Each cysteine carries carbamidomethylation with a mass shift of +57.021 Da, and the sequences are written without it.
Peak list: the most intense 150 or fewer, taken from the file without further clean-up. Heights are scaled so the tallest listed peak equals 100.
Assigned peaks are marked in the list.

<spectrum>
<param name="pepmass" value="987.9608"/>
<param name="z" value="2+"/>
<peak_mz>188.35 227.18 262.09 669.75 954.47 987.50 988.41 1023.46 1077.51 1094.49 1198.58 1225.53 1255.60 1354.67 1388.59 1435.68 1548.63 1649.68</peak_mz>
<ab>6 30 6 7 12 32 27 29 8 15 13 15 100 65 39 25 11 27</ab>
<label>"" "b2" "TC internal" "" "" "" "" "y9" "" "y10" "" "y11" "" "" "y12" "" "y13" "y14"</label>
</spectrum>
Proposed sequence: LLVTCYMATENSSQETK
ID confidence: high, 90%
Other possibilities: -
Error: -0.2 ppm; Cleavages seen: 7 of 16; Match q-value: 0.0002; Protein: Glutamine-dependent NAD(+) synthetase (LOC113508446, A0A7E5X3T0); Precursor neutral mass: 1973.907 Da; Stretches of unproven order: T9-K17

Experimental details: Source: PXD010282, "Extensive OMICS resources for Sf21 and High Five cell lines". The study covers Spodoptera frugiperda and Trichoplusia ni. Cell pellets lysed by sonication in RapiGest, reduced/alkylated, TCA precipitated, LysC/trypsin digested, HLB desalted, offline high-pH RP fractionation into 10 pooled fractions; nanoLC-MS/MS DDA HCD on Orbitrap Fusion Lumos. Conditions of this sample: strain: High Five; material: cells; extract: tryptic peptides, high pH reversed-phase prefractionated; method: MaxQuant Andromeda peak list, HCD FTMS. Enzymatic digestion was performed using trypsin. Peaks come from MaxQuant's processed lists, in which most multiply charged fragments are given as 1+.